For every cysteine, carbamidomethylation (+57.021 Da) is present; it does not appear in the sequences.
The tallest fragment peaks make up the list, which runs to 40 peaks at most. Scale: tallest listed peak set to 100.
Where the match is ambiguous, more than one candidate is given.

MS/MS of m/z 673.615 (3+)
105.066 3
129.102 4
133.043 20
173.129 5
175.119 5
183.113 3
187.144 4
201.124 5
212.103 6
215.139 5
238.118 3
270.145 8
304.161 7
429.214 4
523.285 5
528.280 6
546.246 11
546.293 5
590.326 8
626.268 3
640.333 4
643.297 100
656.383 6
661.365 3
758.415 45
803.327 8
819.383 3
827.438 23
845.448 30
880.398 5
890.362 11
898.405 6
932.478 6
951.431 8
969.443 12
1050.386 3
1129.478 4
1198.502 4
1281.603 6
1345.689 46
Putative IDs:
- TLIHECGSACSCPPNCR, 99%
Chemical formula: C78H127N27O28S4; Share of listed intensity explained: 47%; Measured neutral mass: 2017.823 Da
Ions assigned: 175.119 = y1; 546.246 = y4; 643.297 = y5; 803.327 = y6; 890.362 = y7; 1050.386 = y8; 215.139 = b2; 898.405 = b8; 969.443 = b9; 1129.478 = b10; 626.268 = y5-NH3; 880.398 = b8-H2O; 951.431 = b9-H2O; 1198.502 = b11-H2O; 187.144 = a2; 212.103 = PN internal; 133.043 = imm(C(cam))

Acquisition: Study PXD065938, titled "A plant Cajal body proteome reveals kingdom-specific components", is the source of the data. The sample analysed here came from Nicotiana benthamiana. The sample: material: leaf nuclear fractions and isolated Cajal bodies; extract: fluorescence-activated sorted nuclei and particles, crosslink reversed; method: label-free, Orbitrap Exploris 480, top20 HCD; pooled peak list. Digestion was done with trypsin. Fragment m/z values are singly charged equivalents where a charge could be assigned, and as recorded otherwise.